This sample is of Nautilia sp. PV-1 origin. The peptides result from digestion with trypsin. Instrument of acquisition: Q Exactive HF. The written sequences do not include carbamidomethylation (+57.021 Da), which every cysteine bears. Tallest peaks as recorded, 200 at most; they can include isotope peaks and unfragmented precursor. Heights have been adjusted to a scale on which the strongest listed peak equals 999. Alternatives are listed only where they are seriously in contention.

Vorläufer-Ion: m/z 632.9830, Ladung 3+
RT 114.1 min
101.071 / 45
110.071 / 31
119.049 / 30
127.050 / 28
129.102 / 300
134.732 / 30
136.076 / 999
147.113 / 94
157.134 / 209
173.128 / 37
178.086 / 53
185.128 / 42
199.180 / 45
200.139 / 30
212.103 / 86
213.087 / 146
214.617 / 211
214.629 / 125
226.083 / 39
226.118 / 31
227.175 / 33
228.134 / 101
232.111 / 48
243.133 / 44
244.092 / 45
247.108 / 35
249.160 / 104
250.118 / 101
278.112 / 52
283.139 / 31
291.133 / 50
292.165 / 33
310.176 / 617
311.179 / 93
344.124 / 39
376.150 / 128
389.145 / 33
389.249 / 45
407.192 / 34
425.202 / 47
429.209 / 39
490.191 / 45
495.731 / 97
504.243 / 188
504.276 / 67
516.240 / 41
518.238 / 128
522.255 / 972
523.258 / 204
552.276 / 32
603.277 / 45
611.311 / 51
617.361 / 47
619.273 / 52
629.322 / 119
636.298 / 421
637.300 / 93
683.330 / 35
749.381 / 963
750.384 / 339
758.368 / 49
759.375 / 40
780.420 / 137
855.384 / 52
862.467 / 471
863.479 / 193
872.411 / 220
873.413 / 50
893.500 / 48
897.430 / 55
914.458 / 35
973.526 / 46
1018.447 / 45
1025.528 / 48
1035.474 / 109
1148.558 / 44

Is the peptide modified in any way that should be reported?
None.

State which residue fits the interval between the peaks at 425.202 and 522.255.
gap=97.053; residue=proline (P); residue mass=97.053

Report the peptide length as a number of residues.
Length: 16 residues.

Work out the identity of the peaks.
147.113 y(1)+ +K | 310.176 y(2)+ +Y | 425.202 y(3)+ +D | 522.255 y(4)+ +P | 636.298 y(5)+ +N | 749.381 y(6)+ +L | 862.467 y(7)+ +L | 1025.528 y(8)+ +Y | 429.209 b(4)+ | 516.240 b(5)+ +S | 629.322 b(6)+ +L | 758.368 b(7)+ +E | 872.411 b(8)+ +N | 1035.474 b(9)+ +Y | 518.238 b(9)++ | 1148.558 b(10)+ +L | 129.102 y(1)-H2O+ | 292.165 y(2)-H2O+ | 407.192 y(3)-H2O+ | 504.243 y(4)-H2O+ | 619.273 y(5)-NH3+ | 283.139 b(3)-H2O+ | 611.311 b(6)-H2O+ | 855.384 b(8)-NH3+ | 1018.447 b(9)-NH3+ | 199.180 LL-CO internal | 200.139 LN-CO internal | 212.103 NP internal | 213.087 PD internal | 226.083 EN-H2O internal | 227.175 LL internal | 228.134 LN internal | 243.133 LE internal | 244.092 EN internal | 250.118 NY-CO internal | 278.112 NY internal | 376.150 PDY internal | 490.191 NPDY internal | 101.071 immonium Q | 136.076 immonium Y | 311.179 y(2)+ isotope | 523.258 y(4)+ isotope | 637.300 y(5)+ isotope | 750.384 y(6)+ isotope | 759.375 b(7)+ isotope | 873.413 b(8)+ isotope

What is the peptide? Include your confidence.
GDKQSLENYLLNPDYK 99%

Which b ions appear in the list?
b4, b5, b6, b7, b8, b9 and b10.

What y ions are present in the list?
y1, y2, y3, y4, y5, y6, y7 and y8.